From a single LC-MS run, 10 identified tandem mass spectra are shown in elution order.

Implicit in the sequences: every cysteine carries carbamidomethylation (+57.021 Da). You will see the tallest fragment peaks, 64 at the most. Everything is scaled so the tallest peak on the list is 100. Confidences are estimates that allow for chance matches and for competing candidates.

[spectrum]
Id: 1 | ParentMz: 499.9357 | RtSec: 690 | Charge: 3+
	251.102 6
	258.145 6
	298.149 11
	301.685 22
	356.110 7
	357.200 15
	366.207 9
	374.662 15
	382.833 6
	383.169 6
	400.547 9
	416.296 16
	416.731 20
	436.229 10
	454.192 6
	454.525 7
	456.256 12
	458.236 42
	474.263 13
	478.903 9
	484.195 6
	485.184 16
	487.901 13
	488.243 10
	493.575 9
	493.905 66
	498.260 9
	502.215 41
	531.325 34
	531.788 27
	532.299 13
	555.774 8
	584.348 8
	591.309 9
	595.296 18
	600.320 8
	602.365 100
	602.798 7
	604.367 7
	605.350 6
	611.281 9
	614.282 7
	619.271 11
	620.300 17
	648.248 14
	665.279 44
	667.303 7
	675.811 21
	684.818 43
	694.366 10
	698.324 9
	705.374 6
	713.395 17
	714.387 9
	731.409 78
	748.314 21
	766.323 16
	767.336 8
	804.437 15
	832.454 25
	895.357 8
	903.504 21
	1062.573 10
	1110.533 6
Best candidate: AQVHPTAVVHPDAR
Match confidence: high
Monoisotopic mass: 1496.7848 Da
Precursor mass error: +0.3 ppm
Protein match: Acyl-[acyl-carrier-protein]--UDP-N-acetylglucosamine O-acyltransferase (lpxA, Q1D387)
Location: 2-15
Order taken from the database: A1-V3, P5-A7, P11-R14
Explained peaks: 458.236 y(4), 595.296 y(5), 298.149 y(5)²⁺, 694.366 y(6), 1062.573 y(10), 531.788 y(10)²⁺, 600.320 y(11)²⁺, 400.547 y(11)³⁺, 436.229 b(4), 705.374 b(7), 804.437 b(8), 903.504 b(9), 474.263 y(9)-H2O²⁺, 591.309 y(11)-H2O²⁺

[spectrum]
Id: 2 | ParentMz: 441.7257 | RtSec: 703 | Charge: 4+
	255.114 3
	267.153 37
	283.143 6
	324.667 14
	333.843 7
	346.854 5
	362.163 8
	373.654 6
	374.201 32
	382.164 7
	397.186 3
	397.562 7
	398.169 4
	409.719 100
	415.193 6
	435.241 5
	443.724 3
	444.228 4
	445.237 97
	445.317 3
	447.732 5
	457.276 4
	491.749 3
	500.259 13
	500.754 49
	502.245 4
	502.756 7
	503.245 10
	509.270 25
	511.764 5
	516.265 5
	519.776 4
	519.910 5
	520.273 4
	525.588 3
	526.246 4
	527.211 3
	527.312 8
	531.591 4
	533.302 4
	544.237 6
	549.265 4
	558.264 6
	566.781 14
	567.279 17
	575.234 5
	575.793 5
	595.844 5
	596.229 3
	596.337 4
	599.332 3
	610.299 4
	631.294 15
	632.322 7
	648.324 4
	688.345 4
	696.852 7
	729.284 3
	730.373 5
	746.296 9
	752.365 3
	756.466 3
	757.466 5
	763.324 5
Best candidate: ATAQEIQQASHVTHSR
Match confidence: high
Monoisotopic mass: 1762.8711 Da
Precursor mass error: +1.5 ppm
Protein match: Methyl-accepting chemotaxis protein (MXAN_6938, Q1CX21)
Location: 354-369
Order taken from the database: A1-Q4, A9-H11, T13-R16
Explained peaks: 500.259 y(4), 599.332 y(5), 447.732 y(8)²⁺, 511.764 y(9)²⁺, 575.793 y(10)²⁺, 632.322 y(11)²⁺, 696.852 y(12)²⁺, 502.756 y(9)-H2O²⁺, 503.245 y(9)-NH3²⁺, 566.781 y(10)-H2O²⁺, 567.279 y(10)-NH3²⁺, 688.345 y(12)-NH3²⁺, 752.365 y(13)-NH3²⁺
Probably mixed in: GNKDESDQAAVDAMRR (4+), giving 415.193 b(4), 533.302 y(4), 544.237 b(5), 648.324 y(5), 746.296 b(7)

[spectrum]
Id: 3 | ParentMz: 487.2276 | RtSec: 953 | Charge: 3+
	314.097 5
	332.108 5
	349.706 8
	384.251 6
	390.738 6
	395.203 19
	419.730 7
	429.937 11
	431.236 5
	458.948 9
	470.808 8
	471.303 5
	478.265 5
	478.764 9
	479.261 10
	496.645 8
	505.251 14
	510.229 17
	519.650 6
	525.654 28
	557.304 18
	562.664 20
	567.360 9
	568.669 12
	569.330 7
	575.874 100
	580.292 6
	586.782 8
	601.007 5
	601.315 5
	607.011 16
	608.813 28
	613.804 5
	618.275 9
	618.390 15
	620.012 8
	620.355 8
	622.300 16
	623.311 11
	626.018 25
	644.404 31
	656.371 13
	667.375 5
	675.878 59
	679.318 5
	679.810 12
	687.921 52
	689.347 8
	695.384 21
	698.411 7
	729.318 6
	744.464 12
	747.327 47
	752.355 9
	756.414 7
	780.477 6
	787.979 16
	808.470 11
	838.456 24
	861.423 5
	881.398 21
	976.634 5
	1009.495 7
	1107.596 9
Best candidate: TDAYKEELDGYR
Match confidence: high
Monoisotopic mass: 1458.6627 Da
Precursor mass error: -1.2 ppm
Protein match: Thioredoxin domain protein (MXAN_5197, Q1D1X3)
Location: 210-221
Order taken from the database: G10-R12
Explained peaks: 395.203 y(3), 510.229 y(4), 623.311 y(5), 752.355 y(6), 881.398 y(7), 1009.495 y(8), 505.251 y(8)²⁺, 586.782 y(9)²⁺, 622.300 y(10)²⁺, 679.810 y(11)²⁺

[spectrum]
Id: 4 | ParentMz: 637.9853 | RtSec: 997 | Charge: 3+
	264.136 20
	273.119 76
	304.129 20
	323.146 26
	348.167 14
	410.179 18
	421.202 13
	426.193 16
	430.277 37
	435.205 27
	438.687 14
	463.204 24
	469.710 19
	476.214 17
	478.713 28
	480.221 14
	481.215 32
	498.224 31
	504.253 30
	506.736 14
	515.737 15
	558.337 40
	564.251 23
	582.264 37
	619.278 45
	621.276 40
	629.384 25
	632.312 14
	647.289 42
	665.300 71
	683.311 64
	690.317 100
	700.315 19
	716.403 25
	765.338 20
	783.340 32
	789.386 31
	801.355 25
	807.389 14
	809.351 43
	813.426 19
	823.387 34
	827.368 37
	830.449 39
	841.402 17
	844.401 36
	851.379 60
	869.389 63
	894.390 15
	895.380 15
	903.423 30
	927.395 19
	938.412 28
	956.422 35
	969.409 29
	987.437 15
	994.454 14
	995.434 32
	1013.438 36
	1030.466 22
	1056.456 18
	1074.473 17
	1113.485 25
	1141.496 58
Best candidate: SLAADHEVSTANSAQAALR
Match confidence: high
Monoisotopic mass: 1910.9446 Da
Precursor mass error: -5.5 ppm
Protein match: histidine kinase (MXAN_0931, Q1DDT1)
Location: 674-692
Order taken from the database: S1-V8, S9-A11, S13-A14, A16-R19
Explained peaks: 430.277 y(4), 558.337 y(5), 716.403 y(7), 830.449 y(8), 823.387 b(8), 813.426 y(8)-NH3, 632.312 parent-NH3³⁺
Probably mixed in: M[Oxidation]IQEQTM[Oxidation]LNVADNSGAR (3+), giving 504.253 y(5), 619.278 y(6), 690.317 y(7), 789.386 y(8), 903.423 y(9)

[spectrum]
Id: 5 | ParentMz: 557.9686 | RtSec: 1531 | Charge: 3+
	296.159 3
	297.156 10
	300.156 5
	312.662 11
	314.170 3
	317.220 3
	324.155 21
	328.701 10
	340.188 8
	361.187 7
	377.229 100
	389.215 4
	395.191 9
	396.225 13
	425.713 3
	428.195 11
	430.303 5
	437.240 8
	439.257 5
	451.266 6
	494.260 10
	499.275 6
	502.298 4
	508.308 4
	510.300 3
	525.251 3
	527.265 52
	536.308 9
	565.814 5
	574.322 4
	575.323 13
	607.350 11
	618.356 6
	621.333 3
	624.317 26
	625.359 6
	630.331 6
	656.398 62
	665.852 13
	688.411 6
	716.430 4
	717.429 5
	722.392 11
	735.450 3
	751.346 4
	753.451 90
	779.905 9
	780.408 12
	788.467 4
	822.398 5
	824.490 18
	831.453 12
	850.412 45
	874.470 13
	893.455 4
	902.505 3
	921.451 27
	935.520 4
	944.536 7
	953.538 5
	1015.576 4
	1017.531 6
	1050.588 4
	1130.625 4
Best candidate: IDLAELDNAVNQTKK
Match confidence: high
Monoisotopic mass: 1670.8839 Da
Precursor mass error: +0.0 ppm
Protein match: Nucleotide-binding protein MXAN_1478 (MXAN_1478, Q1DC88)
Location: 10-24
Order taken from the database: N11-K15
Explained peaks: 618.356 y(5), 717.429 y(6), 788.467 y(7), 902.505 y(8), 1017.531 y(9), 1130.625 y(10), 565.814 y(10)²⁺, 630.331 y(11)²⁺, 665.852 y(12)²⁺, 722.392 y(13)²⁺, 779.905 y(14)²⁺, 621.333 y(11)-H2O²⁺, 780.408 y(14)²⁺ 13C
Probably mixed in: VPAQMPPEAPPELVAK (3+), giving 317.220 y(3), 396.225 b(4), 430.303 y(4), 527.265 b(5), 624.317 b(6), 656.398 y(6), 753.451 y(7), 824.490 y(8), 850.412 b(8), 921.451 b(9), 1050.588 y(10)

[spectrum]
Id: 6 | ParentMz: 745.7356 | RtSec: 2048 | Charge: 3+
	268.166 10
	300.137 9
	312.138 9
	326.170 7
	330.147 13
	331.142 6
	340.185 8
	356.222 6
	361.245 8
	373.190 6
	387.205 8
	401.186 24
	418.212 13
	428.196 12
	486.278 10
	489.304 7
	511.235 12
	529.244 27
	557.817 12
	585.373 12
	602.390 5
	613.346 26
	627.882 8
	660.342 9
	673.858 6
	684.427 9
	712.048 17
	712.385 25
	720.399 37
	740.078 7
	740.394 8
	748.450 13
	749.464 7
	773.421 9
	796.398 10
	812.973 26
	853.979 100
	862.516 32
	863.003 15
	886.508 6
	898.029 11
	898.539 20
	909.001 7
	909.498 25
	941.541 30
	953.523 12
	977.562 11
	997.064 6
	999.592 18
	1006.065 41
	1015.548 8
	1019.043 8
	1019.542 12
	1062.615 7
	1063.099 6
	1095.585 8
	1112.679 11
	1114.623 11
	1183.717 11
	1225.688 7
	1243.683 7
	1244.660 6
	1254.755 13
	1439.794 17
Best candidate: TPMAQPGLPVEHDLFIQLTK
Match confidence: very high
Monoisotopic mass: 2234.1769 Da
Precursor mass error: +3.6 ppm
Protein match: Myo-inositol-1-phosphate synthase (MXAN_0452, Q1DF51)
Location: 395-414
Order taken from the database: P6-L8, P9-V10, D13-L14, L18-K20
Explained peaks: 361.245 y(3), 489.304 y(4), 602.390 y(5), 749.464 y(6), 977.562 y(8), 1114.623 y(9), 557.817 y(9)²⁺, 1243.683 y(10), 1439.794 y(12), 720.399 y(12)²⁺, 853.979 y(15)²⁺, 953.523 y(17)²⁺, 1019.043 y(18)²⁺, 712.048 y(19)³⁺, 330.147 b(3), 401.186 b(4), 529.244 b(5), 796.398 b(8), 909.001 y(16)-H2O²⁺, 909.498 y(16)-NH3²⁺, 312.138 b(3)-H2O, 511.235 b(5)-H2O, 373.190 a(4), 268.166 internal-PGL, 300.137 internal-PMA, 326.170 internal-PVE, 331.142 internal-MAQ, 428.196 internal-PMAQ, 712.385 y(19)³⁺ 13C, 1019.542 y(18)²⁺ 13C
Probably mixed in: ILESAVEQLAAITGQKPIVTR (3+), giving 585.373 y(5), 999.592 y(9), 1112.679 y(10), 1183.717 y(11), 1254.755 y(12)

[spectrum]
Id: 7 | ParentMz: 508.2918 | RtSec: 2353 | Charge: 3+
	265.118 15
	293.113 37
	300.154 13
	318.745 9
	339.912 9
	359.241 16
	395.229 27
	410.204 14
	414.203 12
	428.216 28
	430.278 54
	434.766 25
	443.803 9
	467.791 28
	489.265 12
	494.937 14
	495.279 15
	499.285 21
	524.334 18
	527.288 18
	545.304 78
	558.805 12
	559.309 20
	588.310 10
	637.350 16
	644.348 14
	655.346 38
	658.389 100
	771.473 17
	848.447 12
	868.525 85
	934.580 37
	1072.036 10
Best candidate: AGALDVQPLLDALAR
Match confidence: very high
Monoisotopic mass: 1521.8515 Da
Precursor mass error: +1.4 ppm
Protein match: Uncharacterized protein (MXAN_6932, Q1CX27)
Location: 434-448
Order taken from the database: A1-D5, L13-R15
Explained peaks: 359.241 y(3), 430.278 y(4), 545.304 y(5), 658.389 y(6), 771.473 y(7), 868.525 y(8), 434.766 y(8)²⁺, 428.216 b(5), 527.288 b(6), 655.346 b(7), 410.204 b(5)-H2O, 848.447 b(9)-NH3, 499.285 a(6), 300.154 internal-ALD

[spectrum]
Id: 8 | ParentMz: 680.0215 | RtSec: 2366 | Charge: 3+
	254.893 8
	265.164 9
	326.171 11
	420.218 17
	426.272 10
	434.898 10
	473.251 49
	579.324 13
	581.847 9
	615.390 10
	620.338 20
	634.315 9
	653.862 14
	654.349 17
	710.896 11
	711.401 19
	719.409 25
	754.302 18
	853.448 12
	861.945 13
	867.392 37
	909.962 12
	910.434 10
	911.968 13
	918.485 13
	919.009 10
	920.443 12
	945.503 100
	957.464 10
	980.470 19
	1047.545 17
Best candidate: YGGEEFAILLPEVSLSGTR
Match confidence: high
Monoisotopic mass: 2037.0419 Da
Precursor mass error: +0.4 ppm
Protein match: diguanylate cyclase (MXAN_4029, Q1D565)
Location: 209-227
Order taken from the database: Y1-A7, P11-E12, S14-L15, S16-R19
Explained peaks: 420.218 y(4), 620.338 y(6), 719.409 y(7), 945.503 y(9), 473.251 y(9)²⁺, 754.302 b(7), 867.392 b(8), 980.470 b(9), 326.171 internal-PEV

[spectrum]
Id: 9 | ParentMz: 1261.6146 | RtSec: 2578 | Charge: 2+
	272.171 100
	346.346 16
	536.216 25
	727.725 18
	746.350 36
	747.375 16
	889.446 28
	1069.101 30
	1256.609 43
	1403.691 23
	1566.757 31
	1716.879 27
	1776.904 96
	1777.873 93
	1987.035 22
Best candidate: YWGEPIPIYFPVELAEGSSDPR
Match confidence: high
Monoisotopic mass: 2521.2165 Da
Precursor mass error: -0.8 ppm
Protein match: Leucine--tRNA ligase (leuS, Q1D544)
Location: 432-453
Order taken from the database: Y1-E4, P5-I6, P7-I8, P11-D20, P21-R22
Explained peaks: 272.171 y(2), 1256.609 y(12), 1403.691 y(13), 1566.757 y(14), 1776.904 y(16), 1987.035 y(18), 536.216 b(4), 746.350 b(6)

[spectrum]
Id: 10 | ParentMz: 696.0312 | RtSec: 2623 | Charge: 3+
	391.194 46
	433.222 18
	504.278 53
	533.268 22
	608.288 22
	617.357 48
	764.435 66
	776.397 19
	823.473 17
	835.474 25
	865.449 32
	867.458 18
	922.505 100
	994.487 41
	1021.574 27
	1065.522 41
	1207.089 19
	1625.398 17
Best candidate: EPAPQTGLAEAVSAFLLESR
Match confidence: high
Monoisotopic mass: 2085.0742 Da
Precursor mass error: -1.2 ppm
Protein match: S-adenosyl-L-methionine: L-methionine S-methyltransferase (MXAN_1123, Q1DD90)
Location: 678-697
Order taken from the database: E1-A9, E18-R20
Explained peaks: 391.194 y(3), 504.278 y(4), 617.357 y(5), 764.435 y(6), 835.474 y(7), 922.505 y(8), 1021.574 y(9), 865.449 b(9), 994.487 b(10), 1065.522 b(11), 776.397 b(8)-H2O

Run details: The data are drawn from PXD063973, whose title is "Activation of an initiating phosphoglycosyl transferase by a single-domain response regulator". Sampled organism(s): Myxococcus xanthus DK 1622. Recorded for this sample: strain: DK1622 background; material: cells. Protein digestion was performed with trypsin. The instrument was Orbitrap Exploris 480, and the fragmentation method was HCD.